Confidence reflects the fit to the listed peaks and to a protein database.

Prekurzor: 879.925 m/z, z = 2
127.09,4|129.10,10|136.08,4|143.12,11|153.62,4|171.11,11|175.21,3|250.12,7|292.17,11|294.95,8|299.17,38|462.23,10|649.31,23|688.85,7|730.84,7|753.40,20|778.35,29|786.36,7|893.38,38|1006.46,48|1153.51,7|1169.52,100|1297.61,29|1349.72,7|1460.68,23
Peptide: GLQYKYLDESSGGWR
How sure: near certain, 99%
Modified residues: none
Molecular formula: C79H115N21O25
Monoisotopic mass: 1757.8373 Da
Protein: Deoxyribonuclease-2-alpha (DNASE2, O00115)
Residues: 48-62
Precursor neutral mass: 1757.835 Da
Residues the ladder does not order: G1-L2, S10-R15
Assigned peaks:
ion	m/z
y6	649.31
y7	778.35
y8	893.38
y9	1006.46
y10	1169.52
y11	1297.61
y12	1460.68
y12^2+	730.84
b2	171.11
b3	299.17
b4	462.23
b6	753.40
y13-17^2+	786.36
a2	143.12
int(YK)	292.17
Y immonium	136.08

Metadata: The sample was taken from Homo sapiens. Protein cleavage by trypsin. Acquired with HCD fragmentation.